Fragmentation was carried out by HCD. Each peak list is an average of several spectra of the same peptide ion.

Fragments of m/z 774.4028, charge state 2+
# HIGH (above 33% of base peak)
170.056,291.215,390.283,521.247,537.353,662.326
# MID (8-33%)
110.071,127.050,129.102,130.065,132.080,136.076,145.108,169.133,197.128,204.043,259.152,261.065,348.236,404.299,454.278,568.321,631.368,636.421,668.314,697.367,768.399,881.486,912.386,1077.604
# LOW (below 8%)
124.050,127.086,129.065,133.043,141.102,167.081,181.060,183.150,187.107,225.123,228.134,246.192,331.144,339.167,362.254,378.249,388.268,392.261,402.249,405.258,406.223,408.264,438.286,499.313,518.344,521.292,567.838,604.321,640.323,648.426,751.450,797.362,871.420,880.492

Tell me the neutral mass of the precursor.
Neutral mass = 2 × (m/z − 1.00728) = 1546.791 Da.

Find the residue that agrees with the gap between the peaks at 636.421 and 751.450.
Here the gap is 115.029, a match for aspartate (D) with its residue mass of 115.027.

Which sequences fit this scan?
{"(itraq4)-NFDFEDVFVK(itraq4)": "near certain"}

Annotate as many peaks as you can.
145.11 is whole tag; 259.15 is b1; 291.22 is y1; 390.28 is y2; 406.22 is b2; 521.25 is b3; 537.35 is y3; 636.42 is y4; 640.32 is a4; 668.31 is b4; 751.45 is y5; 797.36 is b5; 880.49 is y6; 912.39 is b6

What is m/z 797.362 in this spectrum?
Ion b5 is the peak at m/z 797.362: the first 5 residues (NFDFE), charge 1+.

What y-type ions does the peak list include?
y1, y2, y3, y4, y5 and y6.

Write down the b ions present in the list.
b1, b2, b3, b4, b5 and b6.